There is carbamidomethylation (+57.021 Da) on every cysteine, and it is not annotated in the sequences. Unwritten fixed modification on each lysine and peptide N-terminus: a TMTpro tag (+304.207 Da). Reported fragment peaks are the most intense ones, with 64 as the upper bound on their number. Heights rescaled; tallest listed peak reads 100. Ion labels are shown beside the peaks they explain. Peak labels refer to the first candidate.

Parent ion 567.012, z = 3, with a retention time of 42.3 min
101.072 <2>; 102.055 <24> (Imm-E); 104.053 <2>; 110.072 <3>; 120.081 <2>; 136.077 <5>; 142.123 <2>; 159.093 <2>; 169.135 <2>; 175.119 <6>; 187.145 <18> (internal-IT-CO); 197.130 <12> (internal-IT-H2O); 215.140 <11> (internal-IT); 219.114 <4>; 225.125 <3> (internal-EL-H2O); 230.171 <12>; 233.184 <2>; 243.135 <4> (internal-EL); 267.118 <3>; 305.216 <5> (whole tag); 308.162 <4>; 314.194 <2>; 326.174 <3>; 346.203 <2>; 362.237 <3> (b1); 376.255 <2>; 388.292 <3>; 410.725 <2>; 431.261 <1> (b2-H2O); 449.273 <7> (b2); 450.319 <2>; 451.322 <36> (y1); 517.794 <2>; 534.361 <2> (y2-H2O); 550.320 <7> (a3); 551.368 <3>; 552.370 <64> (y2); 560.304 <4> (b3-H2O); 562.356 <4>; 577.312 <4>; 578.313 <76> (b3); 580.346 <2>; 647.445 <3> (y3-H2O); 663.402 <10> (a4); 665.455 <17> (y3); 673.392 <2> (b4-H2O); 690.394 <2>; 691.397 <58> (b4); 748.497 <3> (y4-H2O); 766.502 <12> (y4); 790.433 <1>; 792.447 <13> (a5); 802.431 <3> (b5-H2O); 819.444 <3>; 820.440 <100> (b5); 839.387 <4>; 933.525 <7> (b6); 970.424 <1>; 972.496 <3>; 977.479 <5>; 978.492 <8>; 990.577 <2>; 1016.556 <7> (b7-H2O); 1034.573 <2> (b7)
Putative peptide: GSELEITLTK (99%)
PTMs: only the fixed ones | Formula: C63[13C]14H133N13[15N]4O24 | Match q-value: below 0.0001 | Protein match: Isoleucine--tRNA ligase, cytoplasmic (Iars1, Q8BU30) | Neutral mass: 1698.014 Da | Residues the ladder does not order: none

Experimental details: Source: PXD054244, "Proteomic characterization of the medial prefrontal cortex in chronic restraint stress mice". The sample is from Mus musculus. Experimental condition: material: medial prefrontal cortex. Proteins were proteolysed with trypsin. Tandem mass spectra were obtained on Orbitrap Fusion Lumos.